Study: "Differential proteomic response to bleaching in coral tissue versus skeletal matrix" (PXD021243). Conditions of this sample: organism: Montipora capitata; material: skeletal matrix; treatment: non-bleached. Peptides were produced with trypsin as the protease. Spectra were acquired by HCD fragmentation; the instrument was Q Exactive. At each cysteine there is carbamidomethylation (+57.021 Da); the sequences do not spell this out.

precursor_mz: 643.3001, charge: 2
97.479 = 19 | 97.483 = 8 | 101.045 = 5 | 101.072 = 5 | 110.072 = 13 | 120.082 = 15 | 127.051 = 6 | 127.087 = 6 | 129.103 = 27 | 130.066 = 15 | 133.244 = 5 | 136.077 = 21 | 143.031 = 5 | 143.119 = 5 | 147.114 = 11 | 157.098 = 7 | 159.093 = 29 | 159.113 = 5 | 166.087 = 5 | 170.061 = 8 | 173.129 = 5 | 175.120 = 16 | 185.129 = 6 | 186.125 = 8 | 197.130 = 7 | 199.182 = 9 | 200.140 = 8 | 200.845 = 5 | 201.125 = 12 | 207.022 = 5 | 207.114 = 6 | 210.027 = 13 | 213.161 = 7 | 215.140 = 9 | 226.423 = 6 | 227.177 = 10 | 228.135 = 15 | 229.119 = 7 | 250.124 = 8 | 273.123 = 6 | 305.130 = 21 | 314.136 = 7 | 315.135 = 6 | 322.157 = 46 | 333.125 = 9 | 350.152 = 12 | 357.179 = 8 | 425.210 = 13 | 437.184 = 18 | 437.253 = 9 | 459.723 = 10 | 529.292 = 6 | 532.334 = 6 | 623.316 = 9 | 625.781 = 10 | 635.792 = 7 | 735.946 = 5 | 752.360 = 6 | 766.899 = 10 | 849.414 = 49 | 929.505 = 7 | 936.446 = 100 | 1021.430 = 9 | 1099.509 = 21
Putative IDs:
1. WYSPEADYVR (0.99)
Modified residues: none | Formula: C60H80N14O18 | Theoretical neutral mass: 1284.5775 Da | Explained intensity: 46% | Cleavages seen: 7 of 9 | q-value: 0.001 | Neutral mass: 1284.586 Da | Termini: one end was not made by the enzyme
Fragment ions: 936.446 -> y8+, 849.414 -> y7+, 322.157 -> a2+, 159.093 -> immonium W, 136.077 -> immonium Y, 1099.509 -> y9+, 437.184 -> b3+, 175.120 -> y1+, 425.210 -> y7++, 350.152 -> b2+, 459.723 -> y8-H2O++, 437.253 -> y3+, 623.316 -> y5+, 314.136 -> internal-SPE, 752.360 -> y6+